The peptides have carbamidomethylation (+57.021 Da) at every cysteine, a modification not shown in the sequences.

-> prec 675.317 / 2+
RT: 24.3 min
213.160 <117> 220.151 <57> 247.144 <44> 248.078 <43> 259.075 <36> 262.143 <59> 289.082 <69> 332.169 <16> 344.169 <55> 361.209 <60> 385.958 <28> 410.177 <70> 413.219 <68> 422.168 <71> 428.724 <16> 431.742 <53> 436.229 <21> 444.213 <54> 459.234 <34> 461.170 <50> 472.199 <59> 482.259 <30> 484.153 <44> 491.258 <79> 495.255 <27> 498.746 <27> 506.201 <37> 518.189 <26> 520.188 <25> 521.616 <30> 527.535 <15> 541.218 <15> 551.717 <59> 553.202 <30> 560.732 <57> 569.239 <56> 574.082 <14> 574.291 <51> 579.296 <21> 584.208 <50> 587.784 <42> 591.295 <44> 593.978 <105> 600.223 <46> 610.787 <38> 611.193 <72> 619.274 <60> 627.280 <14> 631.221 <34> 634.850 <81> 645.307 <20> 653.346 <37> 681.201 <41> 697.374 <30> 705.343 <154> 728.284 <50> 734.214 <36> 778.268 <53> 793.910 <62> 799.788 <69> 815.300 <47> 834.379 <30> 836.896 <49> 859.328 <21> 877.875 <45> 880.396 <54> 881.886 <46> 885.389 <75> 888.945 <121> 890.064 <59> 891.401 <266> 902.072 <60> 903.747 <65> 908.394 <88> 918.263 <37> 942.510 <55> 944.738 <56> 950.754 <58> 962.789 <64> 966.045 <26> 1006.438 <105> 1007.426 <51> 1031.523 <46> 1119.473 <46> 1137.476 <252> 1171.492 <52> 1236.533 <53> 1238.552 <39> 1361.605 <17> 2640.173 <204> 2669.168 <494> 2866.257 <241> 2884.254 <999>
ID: LVMDGENTEVDK (confident)
Modified residues: none; Chemical formula: C55H92N14O23S; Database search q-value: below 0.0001; Protein's organism: Caulobacter vibrioides; Observed mass: 1348.619 Da
Fragment assignments: 213.160 = b2 | 262.143 = y2 | 344.169 = y6-H2O^2 | 361.209 = y3 | 444.213 = int(NTEV) | 459.234 = b4 | 560.732 = y10-NH3^2 | 569.239 = y10^2 | 591.295 = y5 | 627.280 = b6-H2O | 705.343 = y6 | 834.379 = y7 | 891.401 = y8 | 1006.438 = y9 | 1119.473 = y10-H2O | 1137.476 = y10 | 1236.533 = y11

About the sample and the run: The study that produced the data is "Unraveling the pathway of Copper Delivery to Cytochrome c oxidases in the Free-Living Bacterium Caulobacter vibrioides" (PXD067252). The sample was obtained from Caulobacter vibrioides NA1000. Sample details: strain: NA1000; material: whole cells. The protein sample was treated with trypsin for digestion. Note that the instrument was timsTOF Pro.